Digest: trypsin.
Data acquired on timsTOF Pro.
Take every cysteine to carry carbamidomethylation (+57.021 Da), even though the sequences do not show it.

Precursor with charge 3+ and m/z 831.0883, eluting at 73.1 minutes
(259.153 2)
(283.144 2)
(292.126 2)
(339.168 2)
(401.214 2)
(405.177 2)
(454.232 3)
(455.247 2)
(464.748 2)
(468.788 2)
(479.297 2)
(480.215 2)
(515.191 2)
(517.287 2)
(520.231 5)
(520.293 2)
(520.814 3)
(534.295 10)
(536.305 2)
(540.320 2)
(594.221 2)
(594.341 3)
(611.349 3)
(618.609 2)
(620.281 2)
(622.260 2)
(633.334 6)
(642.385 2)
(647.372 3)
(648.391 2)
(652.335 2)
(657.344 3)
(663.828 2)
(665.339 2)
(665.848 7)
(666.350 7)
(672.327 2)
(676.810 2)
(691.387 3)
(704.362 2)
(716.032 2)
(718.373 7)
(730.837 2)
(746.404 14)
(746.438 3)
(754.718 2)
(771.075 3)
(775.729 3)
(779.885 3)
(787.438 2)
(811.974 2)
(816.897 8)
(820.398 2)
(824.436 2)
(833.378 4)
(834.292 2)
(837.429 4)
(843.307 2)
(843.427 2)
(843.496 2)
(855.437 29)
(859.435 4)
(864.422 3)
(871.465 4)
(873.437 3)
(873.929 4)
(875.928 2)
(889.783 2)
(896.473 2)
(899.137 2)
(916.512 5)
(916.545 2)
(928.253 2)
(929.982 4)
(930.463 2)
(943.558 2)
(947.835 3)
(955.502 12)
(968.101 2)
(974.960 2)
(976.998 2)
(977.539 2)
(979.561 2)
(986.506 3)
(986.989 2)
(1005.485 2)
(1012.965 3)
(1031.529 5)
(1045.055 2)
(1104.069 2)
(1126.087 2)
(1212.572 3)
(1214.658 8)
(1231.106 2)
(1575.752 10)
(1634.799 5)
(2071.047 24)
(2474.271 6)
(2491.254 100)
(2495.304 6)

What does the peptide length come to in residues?
21 residues in total.

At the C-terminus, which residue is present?
Residue: arginine (R).

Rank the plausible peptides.
* [Acetyl]-SYKPVTHVLFDMDGLLLDTER (confidence 99%)

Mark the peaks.
520.231 y4 | 534.295 b9^2 | 665.339 b11^2 | 718.373 b6 | 746.404 y6 | 816.897 b14^2 | 837.429 b7-H2O | 855.437 b7 | 864.422 b15-H2O^2 | 873.437 b15^2 | 916.512 y8 | 929.982 b16^2 | 986.506 b17^2 | 1031.529 y9 | 1214.658 b10 | 1575.752 b13 | 2071.047 y18 | 2491.254 p

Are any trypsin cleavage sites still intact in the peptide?
It has none.

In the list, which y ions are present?
y4, y6, y8, y9 and y18.

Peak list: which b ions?
b6, b7, b9, b10, b11, b13, b14, b15, b16 and b17.